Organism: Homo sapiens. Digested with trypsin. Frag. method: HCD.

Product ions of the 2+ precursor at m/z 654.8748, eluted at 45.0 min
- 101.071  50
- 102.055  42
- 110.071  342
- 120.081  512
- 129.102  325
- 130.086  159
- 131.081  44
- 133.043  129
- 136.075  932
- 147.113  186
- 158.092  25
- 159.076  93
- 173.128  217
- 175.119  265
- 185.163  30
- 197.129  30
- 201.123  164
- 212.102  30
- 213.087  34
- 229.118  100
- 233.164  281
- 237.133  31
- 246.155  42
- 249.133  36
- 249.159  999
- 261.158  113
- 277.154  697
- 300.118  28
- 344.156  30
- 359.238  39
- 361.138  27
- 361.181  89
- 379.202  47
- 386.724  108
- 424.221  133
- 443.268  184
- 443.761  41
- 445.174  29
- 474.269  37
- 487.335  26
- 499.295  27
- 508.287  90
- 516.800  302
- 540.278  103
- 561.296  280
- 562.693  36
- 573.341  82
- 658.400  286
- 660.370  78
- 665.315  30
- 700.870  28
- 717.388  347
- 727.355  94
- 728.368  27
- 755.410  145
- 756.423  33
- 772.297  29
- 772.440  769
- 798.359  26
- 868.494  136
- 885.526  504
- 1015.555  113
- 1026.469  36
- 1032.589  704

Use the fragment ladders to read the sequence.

For precursor m/z 654.8748 and charge 2+: neutral mass 1307.735 Da.

We read the y series from the C-terminus, starting from water plus a proton (19.018):
y1 175.119: +156.101 = R
y2 246.155: +71.036 = A
y3 359.238: +113.083 = L/I
y4 487.335: +128.097 = K
y6 658.400: +171.065 = possibly G + N (order not shown)
y7 772.440: +114.040 = N
y8 885.526: +113.086 = L/I
y9 1032.589: +147.063 = F
MH+ exceeds the last y ion by 276.15, corresponding to possibly L/I + Y (order not shown)

From the N-terminus, the b series, with one proton (1.007) as its origin:
b2 277.154: +276.147 = possibly L/I + Y (order not shown)
b3 424.221: +147.067 = F

Reading, N- to C-terminus: <gap 276.147>FLN<gap 171.065>KLAR (unresolved stretches are given as masses). L is written for L/I.

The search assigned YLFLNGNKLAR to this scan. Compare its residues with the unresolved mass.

YL weighs 276.147, for the gap of 276.147.
GN weighs 171.064, for the gap of 171.065.
Peptide mass: 1307.735 Da (calculated).

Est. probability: 99%
Fragment matches: 120.081 [imm. F]; 136.075 [imm. Y]; 158.092 [y1-NH3]; 175.119 [y1]; 233.164 [internal-LF-CO]; 246.155 [y2]; 249.159 [a2]; 261.158 [internal-LF]; 277.154 [b2]; 359.238 [y3]; 386.724 [y7++]; 424.221 [b3]; 443.268 [y8++]; 487.335 [y4]; 508.287 [y9-NH3++]; 516.800 [y9++]; 573.341 [y10++]; 658.400 [y6]; 755.410 [y7-NH3]; 772.440 [y7]; 868.494 [y8-NH3]; 885.526 [y8]; 1015.555 [y9-NH3]; 1032.589 [y9]